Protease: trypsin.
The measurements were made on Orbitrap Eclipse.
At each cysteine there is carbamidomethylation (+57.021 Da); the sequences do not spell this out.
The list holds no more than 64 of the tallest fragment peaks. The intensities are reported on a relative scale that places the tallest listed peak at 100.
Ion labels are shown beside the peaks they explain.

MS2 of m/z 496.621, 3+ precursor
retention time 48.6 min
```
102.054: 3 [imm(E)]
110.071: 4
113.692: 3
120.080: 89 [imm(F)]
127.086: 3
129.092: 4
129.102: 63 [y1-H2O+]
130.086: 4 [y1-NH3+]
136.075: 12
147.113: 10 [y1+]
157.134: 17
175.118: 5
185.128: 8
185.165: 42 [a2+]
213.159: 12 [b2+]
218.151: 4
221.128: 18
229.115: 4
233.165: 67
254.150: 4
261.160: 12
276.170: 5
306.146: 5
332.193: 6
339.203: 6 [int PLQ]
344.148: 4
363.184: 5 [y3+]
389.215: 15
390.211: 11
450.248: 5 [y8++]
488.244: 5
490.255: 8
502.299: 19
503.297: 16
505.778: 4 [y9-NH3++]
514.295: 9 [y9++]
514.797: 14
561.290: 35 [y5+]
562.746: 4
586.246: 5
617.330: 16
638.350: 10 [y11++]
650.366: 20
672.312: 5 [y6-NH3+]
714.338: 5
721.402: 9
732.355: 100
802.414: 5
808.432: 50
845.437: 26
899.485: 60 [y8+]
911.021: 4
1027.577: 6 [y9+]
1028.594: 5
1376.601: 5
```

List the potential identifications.
1. VITFKPLQPTSEK (prob. 0.99)
Another precursor seems to contribute: ALSAFISQR [z=2] - y1+ (175.118) | b2+ (185.128) | y3+ (390.211) | y4+ (503.297) | y5+ (650.366) | y6+ (721.402) | y7+ (808.432)